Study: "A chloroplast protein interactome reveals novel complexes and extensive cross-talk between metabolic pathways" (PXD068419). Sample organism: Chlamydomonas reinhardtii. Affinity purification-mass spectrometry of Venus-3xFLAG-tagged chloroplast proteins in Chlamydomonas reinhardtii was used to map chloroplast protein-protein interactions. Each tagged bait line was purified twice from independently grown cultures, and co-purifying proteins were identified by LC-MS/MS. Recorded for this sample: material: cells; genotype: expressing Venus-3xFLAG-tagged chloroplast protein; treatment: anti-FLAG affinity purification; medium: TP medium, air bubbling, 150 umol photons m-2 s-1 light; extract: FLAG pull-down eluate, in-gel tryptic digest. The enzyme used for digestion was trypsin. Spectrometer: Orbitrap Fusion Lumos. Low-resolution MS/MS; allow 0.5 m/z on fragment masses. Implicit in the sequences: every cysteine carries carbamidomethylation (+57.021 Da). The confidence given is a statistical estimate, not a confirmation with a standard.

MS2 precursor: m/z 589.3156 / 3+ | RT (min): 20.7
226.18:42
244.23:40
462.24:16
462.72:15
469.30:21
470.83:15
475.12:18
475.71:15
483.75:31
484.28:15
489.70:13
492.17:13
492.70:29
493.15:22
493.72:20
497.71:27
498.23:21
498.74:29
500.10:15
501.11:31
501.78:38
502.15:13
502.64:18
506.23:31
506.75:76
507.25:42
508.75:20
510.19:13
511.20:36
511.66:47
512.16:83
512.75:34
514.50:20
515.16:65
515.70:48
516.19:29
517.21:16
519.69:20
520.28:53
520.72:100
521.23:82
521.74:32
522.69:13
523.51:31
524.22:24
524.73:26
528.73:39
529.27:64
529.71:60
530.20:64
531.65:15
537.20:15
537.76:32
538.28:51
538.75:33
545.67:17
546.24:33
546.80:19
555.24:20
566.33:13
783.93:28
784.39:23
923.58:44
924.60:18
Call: AKEEAADKPVEEPKPK
Estimated probability: 0.90
Calculated monoisotopic mass: 1764.9258 Da
Precursor mass error: -0.5 ppm
Explained intensity: 18%
Cleavages seen: 7 of 15
From protein: RCC1-like domain-containing protein (CHLRE_12g498450v5, A8JGJ7)
Location: 15-30
Protein's organism: Chlamydomonas reinhardtii
Neutral mass: 1764.925 Da
Residues whose order the peaks leave open: A1-K2, E3-A5, A6-K8, P13-K14, P15-K16
Fragment assignments:
226.18:42 = y2-18
244.23:40 = y2
462.24:16 = unknown
462.72:15 = unknown
469.30:21 = y4
470.83:15 = b9^2
475.12:18 = unknown
475.71:15 = unknown
483.75:31 = unknown
484.28:15 = unknown
489.70:13 = unknown
492.17:13 = unknown
492.70:29 = unknown
493.15:22 = unknown
493.72:20 = unknown
497.71:27 = unknown
498.23:21 = unknown
498.74:29 = unknown
500.10:15 = unknown
501.11:31 = unknown
501.78:38 = unknown
502.15:13 = unknown
502.64:18 = unknown
506.23:31 = unknown
506.75:76 = unknown
507.25:42 = unknown
508.75:20 = unknown
510.19:13 = unknown
511.20:36 = unknown
511.66:47 = unknown
512.16:83 = unknown
512.75:34 = unknown
514.50:20 = unknown
515.16:65 = unknown
515.70:48 = unknown
516.19:29 = unknown
517.21:16 = unknown
519.69:20 = unknown
520.28:53 = unknown
520.72:100 = b10^2
521.23:82 = unknown
521.74:32 = unknown
522.69:13 = unknown
523.51:31 = unknown
524.22:24 = unknown
524.73:26 = unknown
528.73:39 = unknown
529.27:64 = b5
529.71:60 = unknown
530.20:64 = unknown
531.65:15 = unknown
537.20:15 = unknown
537.76:32 = unknown
538.28:51 = unknown
538.75:33 = unknown
545.67:17 = unknown
546.24:33 = unknown
546.80:19 = unknown
555.24:20 = unknown
566.33:13 = unknown
783.93:28 = y14^2
784.39:23 = unknown
923.58:44 = y8
924.60:18 = y8+i